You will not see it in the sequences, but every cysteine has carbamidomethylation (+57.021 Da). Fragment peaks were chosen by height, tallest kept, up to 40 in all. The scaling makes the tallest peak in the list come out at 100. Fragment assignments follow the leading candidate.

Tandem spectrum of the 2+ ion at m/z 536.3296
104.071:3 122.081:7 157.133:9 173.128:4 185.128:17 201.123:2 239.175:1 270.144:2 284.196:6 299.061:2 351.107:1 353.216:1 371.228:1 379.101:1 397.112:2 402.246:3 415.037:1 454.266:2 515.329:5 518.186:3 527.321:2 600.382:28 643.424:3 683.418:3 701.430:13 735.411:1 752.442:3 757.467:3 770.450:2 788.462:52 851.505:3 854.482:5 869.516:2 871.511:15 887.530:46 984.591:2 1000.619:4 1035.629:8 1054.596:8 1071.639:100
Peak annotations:
600.382,y5
701.430,y6 +T
788.462,y7 +S
887.530,y8 +V
1000.619,y9 +L
185.128,b2 +AL
284.196,b3 +V
371.228,b4 +S
683.418,y6-H2O
770.450,y7-H2O
869.516,y8-H2O
353.216,b4-H2O
454.266,b5-H2O
157.133,a2
527.321,precursor-H2O++
Suggested sequence: ALVSTPVRTK
Confidence in the match: confident
Mods: none
Theoretical neutral mass: 1070.6448 Da
Share of listed intensity explained: 50%
Source protein: Nuclear receptor corepressor 1 (NCOR1, O75376)
Protein positions: 2087-2096
Taxon: Homo sapiens
Neutral mass: 1070.645 Da
Order not fixed by the main ion series: P6-K10
Apparently also in the isolation window: SLNNKILNR, charge 2, m/z 536.32; its peaks: b2 201.123, y3 402.246, y4 515.329, y5 643.424, y6 757.467, y7 871.511, y8 984.591

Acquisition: Derived from Homo sapiens. Recorded for this sample: strain: Jurkat; material: cells; health: T-cell acute lymphoblastic leukemia; treatment: lysis with sodium deoxycholate; dose: 0.25% (w/v); extract: HLA class I immunoprecipitation (W6/32); fraction: pooled odd fractions. Digestion protocol: none (no protease). The instrument in this experiment was Orbitrap Fusion Lumos.